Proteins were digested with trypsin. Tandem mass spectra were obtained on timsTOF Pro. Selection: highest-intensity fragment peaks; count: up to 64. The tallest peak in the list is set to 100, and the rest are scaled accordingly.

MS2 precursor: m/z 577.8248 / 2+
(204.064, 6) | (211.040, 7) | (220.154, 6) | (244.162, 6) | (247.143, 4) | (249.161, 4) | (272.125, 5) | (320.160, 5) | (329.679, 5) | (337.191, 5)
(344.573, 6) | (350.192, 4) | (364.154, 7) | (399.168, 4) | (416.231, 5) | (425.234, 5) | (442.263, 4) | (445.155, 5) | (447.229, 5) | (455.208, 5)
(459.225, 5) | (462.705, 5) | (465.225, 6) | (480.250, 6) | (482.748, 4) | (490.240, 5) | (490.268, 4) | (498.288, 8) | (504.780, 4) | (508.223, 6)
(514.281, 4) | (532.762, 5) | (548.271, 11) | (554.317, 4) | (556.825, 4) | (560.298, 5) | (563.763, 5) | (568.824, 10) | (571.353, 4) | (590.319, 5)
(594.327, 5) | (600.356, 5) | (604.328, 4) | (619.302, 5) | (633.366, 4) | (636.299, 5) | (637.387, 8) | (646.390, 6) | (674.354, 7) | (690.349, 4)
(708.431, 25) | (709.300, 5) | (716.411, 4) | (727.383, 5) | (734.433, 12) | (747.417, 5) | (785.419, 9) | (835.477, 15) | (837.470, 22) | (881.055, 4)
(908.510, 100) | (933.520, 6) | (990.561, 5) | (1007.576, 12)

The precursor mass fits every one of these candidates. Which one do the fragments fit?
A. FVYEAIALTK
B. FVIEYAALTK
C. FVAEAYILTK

Chosen: C (FVAEAYILTK).

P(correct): 0.99
Peak annotations: b2 at 247.143, AEA internal at 272.125, b4 at 447.229, parent-18^2 at 568.824, y5 at 637.387, y6 at 708.431, y7 at 837.470, y8 at 908.510, y9-17 at 990.561, y9 at 1007.576